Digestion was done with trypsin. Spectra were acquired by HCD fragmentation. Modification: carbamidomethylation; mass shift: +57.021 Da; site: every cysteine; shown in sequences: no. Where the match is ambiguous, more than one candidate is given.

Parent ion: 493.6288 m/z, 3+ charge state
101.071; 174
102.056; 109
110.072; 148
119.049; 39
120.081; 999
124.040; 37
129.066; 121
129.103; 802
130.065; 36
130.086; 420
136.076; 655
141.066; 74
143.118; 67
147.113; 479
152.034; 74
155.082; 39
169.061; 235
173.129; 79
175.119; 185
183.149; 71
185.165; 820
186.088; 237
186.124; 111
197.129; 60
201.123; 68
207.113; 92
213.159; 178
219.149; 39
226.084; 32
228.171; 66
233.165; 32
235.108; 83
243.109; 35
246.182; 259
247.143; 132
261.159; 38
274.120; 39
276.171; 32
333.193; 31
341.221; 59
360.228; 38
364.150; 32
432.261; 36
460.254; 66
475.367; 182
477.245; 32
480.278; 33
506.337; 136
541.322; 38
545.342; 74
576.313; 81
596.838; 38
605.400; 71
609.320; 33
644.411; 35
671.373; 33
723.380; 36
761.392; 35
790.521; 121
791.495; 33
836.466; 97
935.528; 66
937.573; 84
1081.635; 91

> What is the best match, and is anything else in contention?
VLGQGSFGKVFLVK, probability 0.99

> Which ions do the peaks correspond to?
y1 147.11 | y2 246.18 | y4 506.34 | y5 605.40 | y7 790.52 | y8 937.57 | y10 1081.64 | y10²⁺ 541.32 | b2 213.16 | y1-H2O 129.10 | y1-NH3 130.09 | y2-H2O 228.17 | y11-NH3²⁺ 596.84 | a2 185.17 | internal GQ 186.09 | internal GK 186.12 | internal SF-CO 207.11 | internal VF-CO 219.15 | internal FL-CO 233.17 | internal SF 235.11 | internal GQG 243.11 | internal VF 247.14 | internal FL 261.16 | internal FGK 333.19 | internal VFL 360.23 | internal FGKV 432.26 | imm Q 101.07 | imm F 120.08